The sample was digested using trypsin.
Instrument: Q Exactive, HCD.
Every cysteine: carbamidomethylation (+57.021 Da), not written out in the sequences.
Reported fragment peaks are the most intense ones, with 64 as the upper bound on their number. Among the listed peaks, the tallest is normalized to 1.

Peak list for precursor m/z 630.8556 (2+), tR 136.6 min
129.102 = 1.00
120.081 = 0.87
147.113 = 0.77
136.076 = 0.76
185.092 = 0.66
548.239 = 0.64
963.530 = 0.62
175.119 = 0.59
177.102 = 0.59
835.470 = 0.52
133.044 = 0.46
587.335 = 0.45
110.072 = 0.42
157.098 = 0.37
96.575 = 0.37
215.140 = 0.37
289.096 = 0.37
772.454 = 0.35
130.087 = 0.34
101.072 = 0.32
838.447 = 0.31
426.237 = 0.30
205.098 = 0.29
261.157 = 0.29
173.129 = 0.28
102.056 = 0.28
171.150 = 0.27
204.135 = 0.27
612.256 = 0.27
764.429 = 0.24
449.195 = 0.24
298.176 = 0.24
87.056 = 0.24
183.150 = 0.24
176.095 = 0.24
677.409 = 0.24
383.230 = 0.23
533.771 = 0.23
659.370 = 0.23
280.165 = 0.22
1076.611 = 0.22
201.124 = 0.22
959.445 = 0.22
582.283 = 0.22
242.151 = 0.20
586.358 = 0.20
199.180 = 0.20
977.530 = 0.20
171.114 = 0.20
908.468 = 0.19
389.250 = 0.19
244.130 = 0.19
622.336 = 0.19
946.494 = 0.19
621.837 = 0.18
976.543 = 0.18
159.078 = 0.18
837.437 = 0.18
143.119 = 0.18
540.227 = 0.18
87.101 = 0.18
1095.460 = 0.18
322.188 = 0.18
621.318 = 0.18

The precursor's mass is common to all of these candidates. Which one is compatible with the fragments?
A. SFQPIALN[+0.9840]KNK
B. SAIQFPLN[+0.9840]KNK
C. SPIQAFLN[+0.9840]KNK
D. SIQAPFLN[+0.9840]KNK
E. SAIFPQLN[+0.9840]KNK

Chosen: C (SPIQAFLN[+0.9840]KNK).

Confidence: good
What each peak is: 87.056 -> Imm-N, 101.072 -> Imm-Q, 120.081 -> Imm-F, 129.102 -> y(1)-H2O, 130.087 -> y(1)-NH3, 147.113 -> y(1), 157.098 -> a(2), 185.092 -> b(2), 244.130 -> y(2)-NH3, 261.157 -> y(2), 280.165 -> b(3)-H2O, 298.176 -> b(3), 389.250 -> y(3), 426.237 -> b(4), 587.335 -> y(10)²⁺, 621.837 -> parent-H2O²⁺, 622.336 -> parent-NH3²⁺, 764.429 -> y(6), 835.470 -> y(7), 946.494 -> y(8)-NH3, 963.530 -> y(8), 1076.611 -> y(9)